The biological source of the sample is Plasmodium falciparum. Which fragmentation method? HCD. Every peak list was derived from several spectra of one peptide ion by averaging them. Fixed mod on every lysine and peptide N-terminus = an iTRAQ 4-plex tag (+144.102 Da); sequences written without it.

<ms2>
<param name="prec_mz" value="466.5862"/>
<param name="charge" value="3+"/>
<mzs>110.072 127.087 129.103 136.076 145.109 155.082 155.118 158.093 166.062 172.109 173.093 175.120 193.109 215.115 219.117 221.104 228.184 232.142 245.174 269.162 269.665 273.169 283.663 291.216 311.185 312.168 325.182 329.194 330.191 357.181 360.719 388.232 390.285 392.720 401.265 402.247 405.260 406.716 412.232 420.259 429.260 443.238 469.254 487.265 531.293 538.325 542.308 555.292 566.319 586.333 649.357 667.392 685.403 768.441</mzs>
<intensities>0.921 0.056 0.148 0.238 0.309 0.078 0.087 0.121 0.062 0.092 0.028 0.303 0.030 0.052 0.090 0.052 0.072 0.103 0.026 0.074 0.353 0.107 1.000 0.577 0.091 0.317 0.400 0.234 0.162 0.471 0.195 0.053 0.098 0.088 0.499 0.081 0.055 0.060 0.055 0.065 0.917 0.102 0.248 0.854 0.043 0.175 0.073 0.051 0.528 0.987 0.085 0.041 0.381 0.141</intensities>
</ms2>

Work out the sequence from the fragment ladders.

With m/z 466.5862 and charge 3+, the precursor has a neutral mass of 1396.737 Da.

From a start of water plus a proton (19.018), the y ions read from the C-terminal end:
y1 175.120: +156.102 = R
y2 232.142: +57.022 = G
y3 329.194: +97.052 = P
y5 487.265: +158.071 = a gap that fits A + S, or G + T (order open)
y6 586.333: +99.068 = V
y7 685.403: +99.070 = V
Going from the last y ion to the whole peptide (MH+): 712.34 = an unresolved gap

The b-ion series, read from the N-terminus, with a start of 1.007 (one proton):
b1 273.169: +272.162 = Q with the terminal +144.10
b2 330.191: +57.022 = G
b3 429.260: +99.069 = V
b4 566.319: +137.059 = H

Joining the ladders at b 566.319 and y 685.403: 147.03 = M(+15.99)

Result: QGVHM[Oxidation]VV{158.071}PGR, incomplete where a mass is shown.

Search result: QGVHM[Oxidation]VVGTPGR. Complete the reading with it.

Gap 158.071 -> GT (158.069)
The whole peptide comes to 1396.737 Da, against 1396.737 measured.

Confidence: 0.99
Peak assignments:
y1 175.120
y2 232.142
y3 329.194
y5 487.265
y6 586.333
y7 685.403
b1 273.169
b2 330.191
b3 429.260
b4 566.319
b4^2 283.663
b5^2 357.181
b6^2 406.716
y1-NH3 158.093
y2-NH3 215.115
y3-H2O 311.185
y5-H2O 469.254
y7-H2O 667.392
y8-CH4SO 768.441
b3-NH3 412.232
b5-CH4SO 649.357
a1 245.174
a3 401.265
a4 538.325
internal-PG-CO 127.087
internal-PG 155.082
H immonium 110.072
cleaved tag 145.109